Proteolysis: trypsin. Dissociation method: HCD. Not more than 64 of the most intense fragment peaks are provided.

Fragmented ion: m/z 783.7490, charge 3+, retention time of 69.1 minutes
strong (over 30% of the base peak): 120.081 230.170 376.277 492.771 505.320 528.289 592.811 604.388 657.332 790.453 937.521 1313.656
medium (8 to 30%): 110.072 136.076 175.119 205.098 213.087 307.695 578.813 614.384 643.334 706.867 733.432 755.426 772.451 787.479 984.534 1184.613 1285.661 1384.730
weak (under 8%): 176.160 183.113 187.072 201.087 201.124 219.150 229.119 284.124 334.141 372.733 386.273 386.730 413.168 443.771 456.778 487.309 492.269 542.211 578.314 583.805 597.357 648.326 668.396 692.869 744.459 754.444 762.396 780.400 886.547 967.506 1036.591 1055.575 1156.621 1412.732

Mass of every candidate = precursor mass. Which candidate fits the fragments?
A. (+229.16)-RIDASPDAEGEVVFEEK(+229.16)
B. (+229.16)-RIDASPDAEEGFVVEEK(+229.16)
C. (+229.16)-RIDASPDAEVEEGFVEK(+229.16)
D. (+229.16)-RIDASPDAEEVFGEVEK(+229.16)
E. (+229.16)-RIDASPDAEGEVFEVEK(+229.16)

Best fit: D

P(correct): 99%
Peak labels: b7^2 492.771; b10^2 657.332; b9^2 592.811; y5 790.453; immonium F 120.081; y6 937.521; y2 505.320; whole tag 230.170; y1 376.277; b8^2 528.289; b10 1313.656; y3 604.388; b7 984.534; b3^2 307.695; b3 614.384; a10 1285.661; b9 1184.613; b5-17 755.426; y4 733.432; b11^2 706.867; b5 772.451; a11 1384.730; int. FG 205.098; int. PD 213.087; b8 1055.575; a9 1156.621; b5^2 386.730; b7-17 967.506; int. ID-28 201.124; y7 1036.591; int. FGE 334.141; y2-18 487.309; int. PDA 284.124; b11 1412.732; b3-17 597.357; int. DA 187.072; int. ID 229.119; int. AE 201.087; b5-18 754.444; b1 386.273; int. PDAEE 542.211; b10-18^2 648.326; b12^2 780.400; b4-17 668.396; b9-18^2 583.805; a5 744.459; int. PDAE 413.168